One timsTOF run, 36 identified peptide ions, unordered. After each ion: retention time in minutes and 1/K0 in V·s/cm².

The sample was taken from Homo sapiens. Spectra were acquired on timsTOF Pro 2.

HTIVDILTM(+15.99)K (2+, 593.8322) RT 65.7 min; 1/K0 = 0.913
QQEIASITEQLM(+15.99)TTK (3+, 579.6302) RT 66.3 min; 1/K0 = 0.907
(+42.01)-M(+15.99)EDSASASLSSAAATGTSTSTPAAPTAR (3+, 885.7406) RT 61.6 min; 1/K0 = 1.128
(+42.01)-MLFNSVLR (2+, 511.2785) RT 96.9 min; 1/K0 = 0.883
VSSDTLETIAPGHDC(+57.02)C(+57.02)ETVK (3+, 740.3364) RT 54.8 min; 1/K0 = 0.929
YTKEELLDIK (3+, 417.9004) RT 52.0 min; 1/K0 = 0.789
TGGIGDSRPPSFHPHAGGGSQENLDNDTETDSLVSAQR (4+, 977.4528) RT 56.3 min; 1/K0 = 1.081
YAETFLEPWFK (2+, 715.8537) RT 89.3 min; 1/K0 = 1.045
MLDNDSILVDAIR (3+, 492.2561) RT 80.6 min; 1/K0 = 0.816
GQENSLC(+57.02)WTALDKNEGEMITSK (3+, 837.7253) RT 69.4 min; 1/K0 = 0.979
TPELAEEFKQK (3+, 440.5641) RT 45.2 min; 1/K0 = 0.790
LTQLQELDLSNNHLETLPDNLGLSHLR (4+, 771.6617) RT 85.7 min; 1/K0 = 1.028
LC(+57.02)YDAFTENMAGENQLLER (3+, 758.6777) RT 81.4 min; 1/K0 = 0.969
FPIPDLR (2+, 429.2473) RT 69.5 min; 1/K0 = 0.818
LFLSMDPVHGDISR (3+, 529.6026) RT 71.2 min; 1/K0 = 0.863
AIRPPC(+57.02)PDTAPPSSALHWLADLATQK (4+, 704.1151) RT 88.5 min; 1/K0 = 0.983
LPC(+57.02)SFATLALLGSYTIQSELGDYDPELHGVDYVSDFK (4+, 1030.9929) RT 105.9 min; 1/K0 = 1.152
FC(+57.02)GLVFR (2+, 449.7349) RT 62.9 min; 1/K0 = 0.838
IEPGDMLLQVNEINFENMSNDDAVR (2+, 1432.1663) RT 97.8 min; 1/K0 = 1.388
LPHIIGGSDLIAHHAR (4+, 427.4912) RT 52.8 min; 1/K0 = 0.811
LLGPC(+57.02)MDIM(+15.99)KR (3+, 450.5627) RT 52.5 min; 1/K0 = 0.764
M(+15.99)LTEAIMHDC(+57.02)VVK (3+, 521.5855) RT 56.0 min; 1/K0 = 0.872
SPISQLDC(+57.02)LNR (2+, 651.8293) RT 59.8 min; 1/K0 = 0.971
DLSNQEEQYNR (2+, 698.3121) RT 35.7 min; 1/K0 = 0.979
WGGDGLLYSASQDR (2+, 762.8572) RT 65.0 min; 1/K0 = 1.039
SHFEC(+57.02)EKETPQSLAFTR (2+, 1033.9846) RT 48.6 min; 1/K0 = 1.220
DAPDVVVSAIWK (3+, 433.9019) RT 82.5 min; 1/K0 = 0.795
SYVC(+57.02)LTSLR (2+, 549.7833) RT 59.6 min; 1/K0 = 0.911
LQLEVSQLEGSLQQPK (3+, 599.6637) RT 76.4 min; 1/K0 = 0.915
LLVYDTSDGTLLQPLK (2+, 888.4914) RT 84.6 min; 1/K0 = 1.129
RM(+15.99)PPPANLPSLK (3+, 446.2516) RT 45.3 min; 1/K0 = 0.726
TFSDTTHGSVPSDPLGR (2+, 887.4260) RT 54.0 min; 1/K0 = 1.112
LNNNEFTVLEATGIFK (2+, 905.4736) RT 92.3 min; 1/K0 = 1.134
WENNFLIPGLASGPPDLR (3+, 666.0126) RT 95.1 min; 1/K0 = 0.965
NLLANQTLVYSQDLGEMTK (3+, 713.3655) RT 82.1 min; 1/K0 = 0.983
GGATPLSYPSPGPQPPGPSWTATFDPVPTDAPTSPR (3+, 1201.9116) RT 90.2 min; 1/K0 = 1.145